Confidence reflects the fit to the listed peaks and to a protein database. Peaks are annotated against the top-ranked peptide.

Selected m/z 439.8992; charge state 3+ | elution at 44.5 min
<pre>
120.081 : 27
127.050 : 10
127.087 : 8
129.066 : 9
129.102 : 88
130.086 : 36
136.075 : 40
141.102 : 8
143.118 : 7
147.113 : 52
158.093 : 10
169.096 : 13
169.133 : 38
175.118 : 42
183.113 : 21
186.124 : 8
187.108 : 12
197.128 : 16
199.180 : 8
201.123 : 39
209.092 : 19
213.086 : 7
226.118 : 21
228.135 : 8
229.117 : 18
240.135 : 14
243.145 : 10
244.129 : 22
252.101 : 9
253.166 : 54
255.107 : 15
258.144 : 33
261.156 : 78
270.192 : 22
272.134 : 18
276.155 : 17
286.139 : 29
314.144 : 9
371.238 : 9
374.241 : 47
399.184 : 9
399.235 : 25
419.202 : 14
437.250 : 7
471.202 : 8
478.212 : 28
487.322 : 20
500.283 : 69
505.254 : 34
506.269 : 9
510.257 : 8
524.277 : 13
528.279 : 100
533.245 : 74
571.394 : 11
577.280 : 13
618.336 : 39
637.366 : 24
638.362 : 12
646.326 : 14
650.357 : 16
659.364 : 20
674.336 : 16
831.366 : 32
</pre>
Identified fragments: y1 (147.113); y2 (261.156); y3 (374.241); y4 (487.322); y6 (659.364); b2 (270.192); b3 (399.235); b4 (528.279); b7 (831.366); y1-H2O (129.102); y1-NH3 (130.086); y2-H2O (243.145); y2-NH3 (244.129); b2-NH3 (253.166); b2-NH3++ (127.087); b10-H2O++ (577.280); a3 (371.238); a4 (500.283); internal-GDI (286.139)
Peptide: LREEMGDILNK
Estimated confidence: 99%
Modifications: none
Theoretical neutral mass: 1316.6758 Da
Precursor error: -0.0 ppm
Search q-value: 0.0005
Species: Proteus mirabilis
Stretches of unproven order: L1-R2, G6-D7
Probably mixed in: DRFNIPVSDEK, charge 3, m/z 440.56; its peaks: b2 (272.134); y2 (276.155); b3 (419.202); y4 (478.212); b4 (533.245); b5 (646.326); y6 (674.336)

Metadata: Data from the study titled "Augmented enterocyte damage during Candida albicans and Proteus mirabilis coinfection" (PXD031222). Species in the dataset: Candida albicans and Proteus mirabilis HI4320. Sample details: strain: HI4320; medium: KBM cell culture medium; treatment: none (unconditioned medium); time: 5 h. Peptides were generated by digestion with trypsin. Recorded on Q Exactive HF.